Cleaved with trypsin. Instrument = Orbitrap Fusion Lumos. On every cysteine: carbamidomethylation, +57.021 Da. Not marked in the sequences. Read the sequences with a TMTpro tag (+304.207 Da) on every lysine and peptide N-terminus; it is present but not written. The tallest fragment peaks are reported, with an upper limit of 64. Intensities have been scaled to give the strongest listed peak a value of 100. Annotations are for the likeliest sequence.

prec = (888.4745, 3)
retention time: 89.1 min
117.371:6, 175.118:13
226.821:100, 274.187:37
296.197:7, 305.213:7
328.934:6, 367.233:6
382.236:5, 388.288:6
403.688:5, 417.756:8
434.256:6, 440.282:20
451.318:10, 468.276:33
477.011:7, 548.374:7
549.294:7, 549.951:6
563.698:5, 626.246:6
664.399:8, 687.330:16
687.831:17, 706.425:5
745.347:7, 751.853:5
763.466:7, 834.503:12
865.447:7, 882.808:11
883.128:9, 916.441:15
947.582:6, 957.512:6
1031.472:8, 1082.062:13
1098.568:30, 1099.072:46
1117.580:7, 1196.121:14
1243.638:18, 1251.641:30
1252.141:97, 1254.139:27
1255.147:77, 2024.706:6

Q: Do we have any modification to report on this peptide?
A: No.

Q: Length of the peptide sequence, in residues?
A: Its length is 20 residues.

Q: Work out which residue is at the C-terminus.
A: R, arginine.

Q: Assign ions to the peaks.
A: 175.118 -> y1, 274.187 -> y2, 916.441 -> y8, 1031.472 -> y9, 687.330 -> y11^2+, 751.853 -> y12^2+, 1098.568 -> y19^2+, 468.276 -> b1, 664.399 -> b3, 763.466 -> b4, 834.503 -> b5, 947.582 -> b6, 440.282 -> a1, 296.197 -> internal-PVV, 367.233 -> internal-PVVA, 305.213 -> intact tag, 687.831 -> y11^2+ 13C, 1099.072 -> y19^2+ 13C

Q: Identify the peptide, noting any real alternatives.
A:
1. YPVVALITEWRDENGNVEVR (confidence 0.99)